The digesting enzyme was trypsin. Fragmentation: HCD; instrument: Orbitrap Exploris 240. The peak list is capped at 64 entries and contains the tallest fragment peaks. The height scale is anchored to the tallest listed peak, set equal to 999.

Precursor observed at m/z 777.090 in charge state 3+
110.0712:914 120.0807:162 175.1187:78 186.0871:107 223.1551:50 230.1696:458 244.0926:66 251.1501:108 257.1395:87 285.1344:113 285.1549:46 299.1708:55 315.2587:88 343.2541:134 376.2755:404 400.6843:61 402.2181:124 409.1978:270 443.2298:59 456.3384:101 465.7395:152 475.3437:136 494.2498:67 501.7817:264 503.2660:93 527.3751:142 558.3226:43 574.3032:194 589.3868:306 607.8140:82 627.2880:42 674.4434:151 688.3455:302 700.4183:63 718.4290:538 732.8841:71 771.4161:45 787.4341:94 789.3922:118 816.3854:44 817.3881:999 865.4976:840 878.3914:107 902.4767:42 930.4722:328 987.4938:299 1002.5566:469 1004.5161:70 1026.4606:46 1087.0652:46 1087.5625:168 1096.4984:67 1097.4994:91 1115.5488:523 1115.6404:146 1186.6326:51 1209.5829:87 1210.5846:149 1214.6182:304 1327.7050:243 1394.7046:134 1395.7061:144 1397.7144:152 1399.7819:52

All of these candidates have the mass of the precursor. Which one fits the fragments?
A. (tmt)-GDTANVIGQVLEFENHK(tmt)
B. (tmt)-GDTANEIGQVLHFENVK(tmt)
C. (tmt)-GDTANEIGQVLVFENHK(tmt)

B - (tmt)-GDTANEIGQVLHFENVK(tmt).

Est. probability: 99%
Marked peaks: 110.0712 imm H, 120.0807 imm F, 186.0871 internal-AN, 223.1551 internal-LH-CO, 230.1696 whole tag, 244.0926 internal-NE, 251.1501 internal-LH, 257.1395 internal-HF-CO, 285.1344 internal-HF, 285.1549 internal-GQV, 299.1708 internal-IGQ, 376.2755 y1, 402.2181 b2, 475.3437 y2, 501.7817 y6++, 503.2660 b3, 558.3226 y7++, 574.3032 b4, 589.3868 y3, 688.3455 b5, 700.4183 y4-H2O, 718.4290 y4, 732.8841 b12++, 771.4161 p-NH3+++, 789.3922 a6, 817.3881 b6, 865.4976 y5, 902.4767 a7, 930.4722 b7, 987.4938 b8, 1002.5566 y6, 1087.5625 a9, 1115.5488 b9, 1115.6404 y7, 1186.6326 a10, 1214.6182 b10, 1327.7050 b11, 1399.7819 y10